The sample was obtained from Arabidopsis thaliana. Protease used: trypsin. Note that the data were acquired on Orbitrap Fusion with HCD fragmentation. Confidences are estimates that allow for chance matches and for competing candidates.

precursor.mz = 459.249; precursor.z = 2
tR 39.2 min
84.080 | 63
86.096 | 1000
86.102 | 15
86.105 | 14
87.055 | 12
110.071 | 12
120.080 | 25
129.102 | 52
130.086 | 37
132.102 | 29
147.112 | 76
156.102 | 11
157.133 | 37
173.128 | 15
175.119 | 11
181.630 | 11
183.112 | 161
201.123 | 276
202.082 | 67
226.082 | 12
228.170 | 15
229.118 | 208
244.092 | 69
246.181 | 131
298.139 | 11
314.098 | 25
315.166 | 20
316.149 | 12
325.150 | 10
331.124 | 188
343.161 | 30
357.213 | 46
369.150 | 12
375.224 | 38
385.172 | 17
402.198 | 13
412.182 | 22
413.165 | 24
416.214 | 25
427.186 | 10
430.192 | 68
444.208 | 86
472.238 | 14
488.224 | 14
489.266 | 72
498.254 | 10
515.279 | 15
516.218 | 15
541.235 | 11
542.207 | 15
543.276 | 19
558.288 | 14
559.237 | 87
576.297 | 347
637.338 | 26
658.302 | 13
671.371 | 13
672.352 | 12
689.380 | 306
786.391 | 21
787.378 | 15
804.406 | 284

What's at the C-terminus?
The residue is lysine (K).

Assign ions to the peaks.
147.112 [y1 +K], 246.181 [y2 +V], 375.224 [y3 +E], 489.266 [y4 +N], 576.297 [y5 +S], 689.380 [y6 +I], 804.406 [y7 +D], 229.118 [b2 +LD], 543.276 [b5 +ISN], 129.102 [y1-H2O], 130.086 [y1-NH3], 228.170 [y2-H2O], 357.213 [y3-H2O], 472.238 [y4-NH3], 558.288 [y5-H2O], 671.371 [y6-H2O], 672.352 [y6-NH3], 786.391 [y7-H2O], 787.378 [y7-NH3], 201.123 [a2], 515.279 [a5], 202.082 [int. SN], 226.082 [int. NE-H2O], 244.092 [int. NE], 298.139 [int. DIS-H2O], 315.166 [int. ISN], 316.149 [int. DIS], 325.150 [int. NEV-H2O], 331.124 [int. SNE], 343.161 [int. NEV], 430.192 [int. DISN], 444.208 [int. ISNE], 84.080 [Imm-K-NH3], 86.096 [Imm-L/I], 87.055 [Imm-N]

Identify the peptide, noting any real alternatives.
LDISNEVK (99%)

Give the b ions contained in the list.
b2 and b5.

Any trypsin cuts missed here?
No.

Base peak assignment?
At m/z 86.096 the ion is Imm-L/I, which denotes the immonium ion of leucine or isoleucine.

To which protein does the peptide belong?
Phosphoribulokinase, chloroplastic (At1g32060, P25697), residues 190 to 197.